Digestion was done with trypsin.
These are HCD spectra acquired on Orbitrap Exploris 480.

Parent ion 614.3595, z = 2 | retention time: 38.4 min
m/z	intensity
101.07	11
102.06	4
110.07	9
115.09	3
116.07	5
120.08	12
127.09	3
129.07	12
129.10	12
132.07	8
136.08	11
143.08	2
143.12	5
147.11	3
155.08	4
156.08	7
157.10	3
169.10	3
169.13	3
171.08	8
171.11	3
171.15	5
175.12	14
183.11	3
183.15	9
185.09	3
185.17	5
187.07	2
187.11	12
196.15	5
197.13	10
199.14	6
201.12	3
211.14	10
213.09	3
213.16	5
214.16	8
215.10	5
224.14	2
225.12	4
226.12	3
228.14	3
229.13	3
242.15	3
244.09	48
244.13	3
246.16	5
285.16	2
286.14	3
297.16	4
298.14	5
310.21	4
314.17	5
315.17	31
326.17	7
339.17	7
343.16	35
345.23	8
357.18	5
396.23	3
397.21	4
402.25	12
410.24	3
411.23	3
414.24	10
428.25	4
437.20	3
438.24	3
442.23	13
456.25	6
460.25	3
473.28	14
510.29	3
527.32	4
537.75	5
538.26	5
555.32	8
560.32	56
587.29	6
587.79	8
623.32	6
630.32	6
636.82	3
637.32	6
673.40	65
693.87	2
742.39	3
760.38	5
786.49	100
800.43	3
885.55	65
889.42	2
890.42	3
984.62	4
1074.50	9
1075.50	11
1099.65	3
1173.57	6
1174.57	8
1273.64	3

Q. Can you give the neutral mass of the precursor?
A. By the relation M = (m/z − 1.00728) × 2, M is 1226.704 Da.

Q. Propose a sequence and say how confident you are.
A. GADVVLISAGVAR, probability 0.99

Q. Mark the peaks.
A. {"101.07": "a2", "129.07": "b2", "129.10": "int. GV-CO", "143.12": "int. VA-CO", "157.10": "int. GV", "171.11": "int. VA", "171.15": "int. VV-CO", "175.12": "y1", "183.11": "int. IS-H2O", "185.17": "int. VL-CO", "187.07": "int. AD", "187.11": "int. DV-CO", "199.14": "int. VV", "201.12": "int. IS", "213.16": "int. VL", "215.10": "int. DV", "228.14": "int. AGV", "229.13": "y2-NH3", "244.09": "b3", "246.16": "y2", "286.14": "int. ADV", "314.17": "int. DVV", "315.17": "a4", "343.16": "b4", "345.23": "y3", "402.25": "y4", "414.24": "a5", "442.23": "b5", "473.28": "y5", "527.32": "a6", "555.32": "b6", "560.32": "y6", "673.40": "y7", "786.49": "y8", "885.55": "y9", "984.62": "y10", "1099.65": "y11"}

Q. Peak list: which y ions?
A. y1, y2, y3, y4, y5, y6, y7, y8, y9, y10 and y11.

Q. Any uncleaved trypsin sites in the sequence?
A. No, none.

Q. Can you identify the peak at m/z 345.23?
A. You are looking at y3 at m/z 345.23, which corresponds to the last 3 residues (VAR), charge 1+.